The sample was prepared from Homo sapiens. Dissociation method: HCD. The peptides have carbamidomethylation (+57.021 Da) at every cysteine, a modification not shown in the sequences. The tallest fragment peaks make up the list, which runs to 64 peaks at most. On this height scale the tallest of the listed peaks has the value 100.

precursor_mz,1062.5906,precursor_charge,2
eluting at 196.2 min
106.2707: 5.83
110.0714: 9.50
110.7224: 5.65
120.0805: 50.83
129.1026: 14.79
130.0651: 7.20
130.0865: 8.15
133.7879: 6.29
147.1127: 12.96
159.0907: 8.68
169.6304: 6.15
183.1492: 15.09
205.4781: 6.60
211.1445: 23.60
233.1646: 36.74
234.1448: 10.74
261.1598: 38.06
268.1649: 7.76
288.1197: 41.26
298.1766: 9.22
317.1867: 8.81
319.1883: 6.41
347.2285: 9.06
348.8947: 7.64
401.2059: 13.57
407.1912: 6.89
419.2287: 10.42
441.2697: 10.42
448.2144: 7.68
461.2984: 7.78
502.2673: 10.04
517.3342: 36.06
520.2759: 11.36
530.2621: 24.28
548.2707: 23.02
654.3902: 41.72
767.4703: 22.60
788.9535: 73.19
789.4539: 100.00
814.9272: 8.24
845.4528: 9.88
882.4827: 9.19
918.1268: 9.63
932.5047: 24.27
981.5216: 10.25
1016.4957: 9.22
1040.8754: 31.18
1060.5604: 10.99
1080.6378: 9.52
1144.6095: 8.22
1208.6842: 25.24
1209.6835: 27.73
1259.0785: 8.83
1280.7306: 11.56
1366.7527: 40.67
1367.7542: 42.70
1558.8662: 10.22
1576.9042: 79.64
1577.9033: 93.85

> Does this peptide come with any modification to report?
No, none.

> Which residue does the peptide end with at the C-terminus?
Lysine, K.

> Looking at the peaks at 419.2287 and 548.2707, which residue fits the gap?
The residue matching the gap of 129.0420 is glutamate (E), residue mass 129.0426.

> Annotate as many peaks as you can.
110.07 (immonium H), 120.08 (immonium F), 129.10 (y1-H2O), 130.09 (y1-NH3), 147.11 (y1), 183.15 (internal-PI-CO), 211.14 (internal-PI), 233.16 (a2), 234.14 (y2), 261.16 (b2), 288.12 (internal-TGE), 298.18 (internal-PIS), 347.23 (y3), 419.23 (b4), 517.33 (y5), 520.28 (a5), 530.26 (b5-H2O), 548.27 (b5), 654.39 (y6), 767.47 (y7), 788.95 (y15++), 789.45 (y15++ isotope), 932.50 (y18++), 1080.64 (y10), 1366.75 (y13), 1367.75 (y13 isotope), 1576.90 (y15), 1577.90 (y15 isotope)

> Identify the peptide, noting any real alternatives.
LFTGEPISAQEALLHGLLSK
Match confidence: confident
Runners-up: nothing close

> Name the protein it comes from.
Enoyl-CoA hydratase domain-containing protein 3, mitochondrial (ECHDC3, Q96DC8), residues 203 to 222.

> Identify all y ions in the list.
y1, y2, y3, y5, y6, y7, y10, y13, y15 and y18.

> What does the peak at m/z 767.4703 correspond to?
It is y7 at m/z 767.4703: the last 7 residues (LHGLLSK), charge 1+.

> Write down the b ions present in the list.
b2, b4 and b5.